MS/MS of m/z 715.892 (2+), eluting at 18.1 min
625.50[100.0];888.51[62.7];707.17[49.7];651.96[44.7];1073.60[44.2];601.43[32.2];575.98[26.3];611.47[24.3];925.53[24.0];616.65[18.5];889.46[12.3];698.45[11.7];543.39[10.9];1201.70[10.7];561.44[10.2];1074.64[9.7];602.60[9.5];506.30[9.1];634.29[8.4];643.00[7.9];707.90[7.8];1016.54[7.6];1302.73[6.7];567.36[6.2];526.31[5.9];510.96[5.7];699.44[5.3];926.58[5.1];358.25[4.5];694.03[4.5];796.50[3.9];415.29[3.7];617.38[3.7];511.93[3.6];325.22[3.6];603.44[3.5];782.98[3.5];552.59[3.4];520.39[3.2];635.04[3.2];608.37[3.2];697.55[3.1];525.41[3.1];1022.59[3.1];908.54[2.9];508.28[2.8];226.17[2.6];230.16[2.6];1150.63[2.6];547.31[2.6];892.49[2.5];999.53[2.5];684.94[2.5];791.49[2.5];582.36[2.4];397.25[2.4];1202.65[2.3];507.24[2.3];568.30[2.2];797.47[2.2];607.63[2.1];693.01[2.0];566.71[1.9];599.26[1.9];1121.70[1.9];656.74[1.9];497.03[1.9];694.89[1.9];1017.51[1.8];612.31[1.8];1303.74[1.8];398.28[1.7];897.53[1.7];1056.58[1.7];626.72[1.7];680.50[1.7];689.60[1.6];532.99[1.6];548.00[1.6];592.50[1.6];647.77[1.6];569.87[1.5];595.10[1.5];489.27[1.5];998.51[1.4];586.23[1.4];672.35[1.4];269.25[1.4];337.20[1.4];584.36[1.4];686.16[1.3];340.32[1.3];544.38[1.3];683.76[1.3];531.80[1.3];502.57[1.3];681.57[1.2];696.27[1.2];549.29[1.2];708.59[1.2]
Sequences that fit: {"KTKGQPREPQVY": "firm, 99%"}
Molecular formula: C63H103N19O19
Calculated monoisotopic mass: 1429.7678 Da
Share of listed intensity explained: 69%
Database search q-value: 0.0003
Precursor neutral mass: 1429.769 Da
Cleavage: one end was not made by the enzyme
Stretches of unproven order: none
Peak labels: 506.30: y4, 791.49: y6, 888.51: y7, 1016.54: y8, 1073.60: y9, 1201.70: y10, 601.43: y10²⁺, 1302.73: y11, 651.96: y11²⁺, 230.16: b2, 358.25: b3, 415.29: b4, 543.39: b5, 796.50: b7, 925.53: b8, 1022.59: b9, 1150.63: b10, 575.98: b10²⁺, 625.50: b11²⁺, 617.38: y5-H2O, 999.53: y8-NH3, 397.25: b4-H2O, 525.41: b5-H2O, 526.31: b5-NH3, 908.54: b8-NH3, 707.17: precursor-H2O²⁺, 507.24: y4+i, 544.38: b5+i, 797.47: b7+i, 889.46: y7+i, 926.58: b8+i, 1017.51: y8+i, 1074.64: y9+i, 1202.65: y10+i, 1303.74: y11+i

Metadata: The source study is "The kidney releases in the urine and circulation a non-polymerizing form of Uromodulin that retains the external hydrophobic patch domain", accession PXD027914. The material is from Homo sapiens. Conditions of this sample: method: Orbitrap Fusion Lumos, chymotrypsin digest, CID. The peptides result from digestion with chymotrypsin. Note that fragmentation was by CID. Fragment masses are of low resolution, good to about 0.5 m/z.